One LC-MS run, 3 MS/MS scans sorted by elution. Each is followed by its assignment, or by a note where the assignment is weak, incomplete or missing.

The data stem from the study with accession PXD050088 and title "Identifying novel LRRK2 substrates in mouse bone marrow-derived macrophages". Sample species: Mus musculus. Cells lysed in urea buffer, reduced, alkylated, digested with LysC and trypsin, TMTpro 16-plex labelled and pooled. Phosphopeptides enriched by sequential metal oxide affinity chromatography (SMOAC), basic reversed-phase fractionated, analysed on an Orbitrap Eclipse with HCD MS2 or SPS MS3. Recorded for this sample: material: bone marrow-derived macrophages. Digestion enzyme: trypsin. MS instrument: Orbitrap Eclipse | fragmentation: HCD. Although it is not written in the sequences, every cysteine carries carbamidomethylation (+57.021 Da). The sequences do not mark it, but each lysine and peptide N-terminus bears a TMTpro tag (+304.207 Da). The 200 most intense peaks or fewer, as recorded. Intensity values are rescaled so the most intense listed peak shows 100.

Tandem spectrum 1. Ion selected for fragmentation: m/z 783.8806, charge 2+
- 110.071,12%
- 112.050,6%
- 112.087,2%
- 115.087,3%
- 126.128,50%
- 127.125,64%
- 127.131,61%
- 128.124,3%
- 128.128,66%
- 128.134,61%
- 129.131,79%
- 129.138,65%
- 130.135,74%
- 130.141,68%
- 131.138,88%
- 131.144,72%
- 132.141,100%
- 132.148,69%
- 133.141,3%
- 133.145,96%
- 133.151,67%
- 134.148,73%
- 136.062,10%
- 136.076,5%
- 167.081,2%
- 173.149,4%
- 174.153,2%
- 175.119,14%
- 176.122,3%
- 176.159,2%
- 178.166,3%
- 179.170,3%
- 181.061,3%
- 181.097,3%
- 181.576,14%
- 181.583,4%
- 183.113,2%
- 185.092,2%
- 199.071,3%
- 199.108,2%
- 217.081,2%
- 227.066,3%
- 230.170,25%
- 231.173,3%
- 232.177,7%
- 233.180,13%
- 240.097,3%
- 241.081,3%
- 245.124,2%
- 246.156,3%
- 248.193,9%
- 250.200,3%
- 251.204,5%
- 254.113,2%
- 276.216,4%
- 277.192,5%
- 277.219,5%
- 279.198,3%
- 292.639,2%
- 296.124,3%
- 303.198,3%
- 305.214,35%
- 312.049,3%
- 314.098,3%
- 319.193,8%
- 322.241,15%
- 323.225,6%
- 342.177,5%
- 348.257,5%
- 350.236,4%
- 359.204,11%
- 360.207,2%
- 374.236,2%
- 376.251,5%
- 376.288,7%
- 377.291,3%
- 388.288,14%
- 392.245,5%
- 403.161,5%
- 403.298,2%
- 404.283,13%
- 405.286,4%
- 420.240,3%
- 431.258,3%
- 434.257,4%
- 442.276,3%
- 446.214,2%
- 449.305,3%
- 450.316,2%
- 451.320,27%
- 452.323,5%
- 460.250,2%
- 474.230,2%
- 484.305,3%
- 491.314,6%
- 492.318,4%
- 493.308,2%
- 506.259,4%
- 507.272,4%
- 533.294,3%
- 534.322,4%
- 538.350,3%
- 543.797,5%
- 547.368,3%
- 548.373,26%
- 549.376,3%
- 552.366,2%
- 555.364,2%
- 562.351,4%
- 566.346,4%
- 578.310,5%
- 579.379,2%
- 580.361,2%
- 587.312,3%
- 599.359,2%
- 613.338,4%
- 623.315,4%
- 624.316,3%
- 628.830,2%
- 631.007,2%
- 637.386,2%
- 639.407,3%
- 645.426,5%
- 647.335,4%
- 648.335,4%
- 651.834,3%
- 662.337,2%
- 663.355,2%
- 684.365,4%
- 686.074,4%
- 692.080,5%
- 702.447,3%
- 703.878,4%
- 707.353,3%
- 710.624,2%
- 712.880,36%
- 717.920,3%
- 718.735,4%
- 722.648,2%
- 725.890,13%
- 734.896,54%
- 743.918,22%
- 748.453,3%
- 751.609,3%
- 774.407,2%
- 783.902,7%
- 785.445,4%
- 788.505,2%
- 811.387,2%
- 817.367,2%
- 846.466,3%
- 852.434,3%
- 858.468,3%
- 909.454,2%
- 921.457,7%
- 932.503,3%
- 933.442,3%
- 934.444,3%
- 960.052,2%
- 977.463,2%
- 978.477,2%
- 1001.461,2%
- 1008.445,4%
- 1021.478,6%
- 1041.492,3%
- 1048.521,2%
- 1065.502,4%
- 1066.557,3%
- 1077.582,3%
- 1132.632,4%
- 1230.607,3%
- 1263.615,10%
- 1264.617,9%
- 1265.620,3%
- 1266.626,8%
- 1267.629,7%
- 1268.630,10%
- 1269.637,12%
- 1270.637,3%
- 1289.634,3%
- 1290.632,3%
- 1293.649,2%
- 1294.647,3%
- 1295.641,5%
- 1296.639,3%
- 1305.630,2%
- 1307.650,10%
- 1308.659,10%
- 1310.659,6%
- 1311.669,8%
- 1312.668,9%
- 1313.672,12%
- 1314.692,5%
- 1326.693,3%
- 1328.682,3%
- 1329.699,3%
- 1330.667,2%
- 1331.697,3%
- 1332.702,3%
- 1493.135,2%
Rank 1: unknown

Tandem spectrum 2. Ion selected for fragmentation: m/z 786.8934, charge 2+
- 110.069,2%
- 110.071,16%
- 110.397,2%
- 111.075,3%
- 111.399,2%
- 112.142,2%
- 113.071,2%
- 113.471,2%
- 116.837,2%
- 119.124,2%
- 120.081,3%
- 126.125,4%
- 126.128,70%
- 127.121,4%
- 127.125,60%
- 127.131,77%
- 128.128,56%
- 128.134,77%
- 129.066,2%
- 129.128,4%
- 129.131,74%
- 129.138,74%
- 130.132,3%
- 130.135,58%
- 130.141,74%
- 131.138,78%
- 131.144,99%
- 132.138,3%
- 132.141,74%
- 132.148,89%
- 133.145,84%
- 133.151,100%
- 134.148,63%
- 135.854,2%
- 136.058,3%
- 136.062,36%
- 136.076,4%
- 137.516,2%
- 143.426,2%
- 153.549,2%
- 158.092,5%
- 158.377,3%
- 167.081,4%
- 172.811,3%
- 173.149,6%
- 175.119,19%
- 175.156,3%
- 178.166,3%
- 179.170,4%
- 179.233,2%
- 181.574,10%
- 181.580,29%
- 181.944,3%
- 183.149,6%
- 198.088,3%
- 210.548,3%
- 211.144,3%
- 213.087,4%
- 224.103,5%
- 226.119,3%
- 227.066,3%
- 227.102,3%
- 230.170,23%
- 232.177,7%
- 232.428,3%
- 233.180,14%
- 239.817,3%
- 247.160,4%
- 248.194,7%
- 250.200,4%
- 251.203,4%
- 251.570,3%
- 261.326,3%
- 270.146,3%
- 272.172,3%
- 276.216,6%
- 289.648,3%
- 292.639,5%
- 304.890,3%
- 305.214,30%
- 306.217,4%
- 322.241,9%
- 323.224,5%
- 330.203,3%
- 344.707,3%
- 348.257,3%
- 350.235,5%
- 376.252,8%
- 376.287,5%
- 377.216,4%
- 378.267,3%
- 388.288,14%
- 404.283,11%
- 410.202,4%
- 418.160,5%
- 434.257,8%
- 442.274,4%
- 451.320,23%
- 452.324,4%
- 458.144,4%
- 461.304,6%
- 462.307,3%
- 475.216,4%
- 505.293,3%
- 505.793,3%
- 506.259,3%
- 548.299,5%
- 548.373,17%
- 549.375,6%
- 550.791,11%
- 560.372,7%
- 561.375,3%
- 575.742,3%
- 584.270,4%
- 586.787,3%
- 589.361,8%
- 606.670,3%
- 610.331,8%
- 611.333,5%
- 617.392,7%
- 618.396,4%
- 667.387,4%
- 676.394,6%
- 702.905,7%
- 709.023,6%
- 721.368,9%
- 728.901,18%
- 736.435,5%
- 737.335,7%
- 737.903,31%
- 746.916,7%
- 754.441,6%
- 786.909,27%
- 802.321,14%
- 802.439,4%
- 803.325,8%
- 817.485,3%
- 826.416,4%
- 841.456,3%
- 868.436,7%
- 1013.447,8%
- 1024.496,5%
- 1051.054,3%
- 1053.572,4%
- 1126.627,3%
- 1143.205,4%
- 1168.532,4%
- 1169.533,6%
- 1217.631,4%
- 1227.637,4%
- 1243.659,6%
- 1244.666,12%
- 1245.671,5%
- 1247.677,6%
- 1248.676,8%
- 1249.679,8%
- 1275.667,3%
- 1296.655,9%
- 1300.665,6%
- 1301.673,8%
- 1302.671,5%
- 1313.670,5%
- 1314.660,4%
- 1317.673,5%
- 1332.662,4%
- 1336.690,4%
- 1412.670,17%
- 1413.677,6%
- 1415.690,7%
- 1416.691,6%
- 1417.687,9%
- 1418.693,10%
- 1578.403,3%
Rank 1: EATDFSS[Phospho]K, probability 50%; EATDFS[Phospho]SK, probability 15%; something unlisted, probability 35%
Positional isomers that this scan does not fully resolve.
Annotated peaks (first sequence): reporter at 133.151; reporter at 131.144; reporter at 132.148; reporter at 133.145; reporter at 131.138; reporter at 127.131; reporter at 128.134; reporter at 130.141; reporter at 132.141; reporter at 129.138; reporter at 129.131; reporter at 126.128; reporter at 134.148; reporter at 127.125; reporter at 130.135; reporter at 128.128; p-H3PO4²⁺ at 737.903; tag ion at 305.214; y1 at 451.320; b4 at 721.368; b1 at 434.257; b5 at 868.436; y4-H3PO4 at 754.441; b7-H3PO4 at 1024.496; reporter at 129.128; tag ion+i at 306.217; y5-H2O²⁺ at 475.216; reporter at 126.125; y1+i at 452.324; reporter at 127.121; reporter at 132.138; reporter at 130.132; b2 at 505.293; immonium F at 120.081

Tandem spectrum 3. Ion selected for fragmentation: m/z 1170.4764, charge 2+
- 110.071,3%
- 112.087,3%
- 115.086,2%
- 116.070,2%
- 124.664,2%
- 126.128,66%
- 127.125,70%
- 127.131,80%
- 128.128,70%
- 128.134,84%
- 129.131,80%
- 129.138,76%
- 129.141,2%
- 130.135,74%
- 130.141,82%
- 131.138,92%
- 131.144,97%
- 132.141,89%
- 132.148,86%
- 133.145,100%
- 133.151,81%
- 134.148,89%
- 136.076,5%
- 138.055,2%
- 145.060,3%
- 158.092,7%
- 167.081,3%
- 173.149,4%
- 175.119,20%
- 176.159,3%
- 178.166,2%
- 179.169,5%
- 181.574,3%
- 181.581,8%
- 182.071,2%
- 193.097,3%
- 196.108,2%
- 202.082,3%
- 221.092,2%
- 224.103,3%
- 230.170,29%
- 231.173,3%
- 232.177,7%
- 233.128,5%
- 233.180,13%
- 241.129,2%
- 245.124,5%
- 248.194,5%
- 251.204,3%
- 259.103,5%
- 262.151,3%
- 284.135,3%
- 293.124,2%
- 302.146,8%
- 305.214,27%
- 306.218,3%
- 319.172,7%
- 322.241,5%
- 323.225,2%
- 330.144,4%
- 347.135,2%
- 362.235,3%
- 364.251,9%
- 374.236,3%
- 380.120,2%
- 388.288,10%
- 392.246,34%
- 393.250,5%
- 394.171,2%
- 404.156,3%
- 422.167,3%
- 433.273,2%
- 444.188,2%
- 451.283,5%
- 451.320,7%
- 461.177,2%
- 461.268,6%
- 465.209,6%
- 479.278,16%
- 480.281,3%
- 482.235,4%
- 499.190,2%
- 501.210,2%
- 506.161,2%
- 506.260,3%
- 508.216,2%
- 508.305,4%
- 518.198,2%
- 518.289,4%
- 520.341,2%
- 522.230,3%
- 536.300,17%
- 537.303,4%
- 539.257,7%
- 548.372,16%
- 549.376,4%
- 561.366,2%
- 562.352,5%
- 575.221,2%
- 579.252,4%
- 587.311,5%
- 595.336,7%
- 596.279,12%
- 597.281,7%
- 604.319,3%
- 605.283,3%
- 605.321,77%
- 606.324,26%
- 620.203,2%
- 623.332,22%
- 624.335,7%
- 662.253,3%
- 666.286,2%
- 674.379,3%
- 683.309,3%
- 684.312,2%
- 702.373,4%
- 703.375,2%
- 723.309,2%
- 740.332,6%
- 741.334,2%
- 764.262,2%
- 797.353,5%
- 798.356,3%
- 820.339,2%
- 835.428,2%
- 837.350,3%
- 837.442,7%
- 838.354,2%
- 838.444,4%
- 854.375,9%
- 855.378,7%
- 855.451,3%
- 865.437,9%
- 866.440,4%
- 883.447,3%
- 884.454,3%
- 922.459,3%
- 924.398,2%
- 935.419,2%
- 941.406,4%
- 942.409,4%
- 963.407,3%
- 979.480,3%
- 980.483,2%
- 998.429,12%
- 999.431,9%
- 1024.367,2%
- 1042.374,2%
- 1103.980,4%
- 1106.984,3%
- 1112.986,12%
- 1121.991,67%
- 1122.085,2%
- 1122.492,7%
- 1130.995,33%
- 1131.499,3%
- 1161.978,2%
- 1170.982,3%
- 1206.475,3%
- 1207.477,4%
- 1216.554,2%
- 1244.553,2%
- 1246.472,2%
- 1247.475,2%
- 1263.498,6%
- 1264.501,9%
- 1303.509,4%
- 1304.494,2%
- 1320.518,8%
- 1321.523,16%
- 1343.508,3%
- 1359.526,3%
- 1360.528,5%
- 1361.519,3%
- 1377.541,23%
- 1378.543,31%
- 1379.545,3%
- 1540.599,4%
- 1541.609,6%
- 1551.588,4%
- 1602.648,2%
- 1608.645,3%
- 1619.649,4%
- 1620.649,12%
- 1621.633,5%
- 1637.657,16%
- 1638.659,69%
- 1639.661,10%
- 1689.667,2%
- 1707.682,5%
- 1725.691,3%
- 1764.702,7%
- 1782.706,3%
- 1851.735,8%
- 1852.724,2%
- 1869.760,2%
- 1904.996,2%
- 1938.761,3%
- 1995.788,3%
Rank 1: no confident match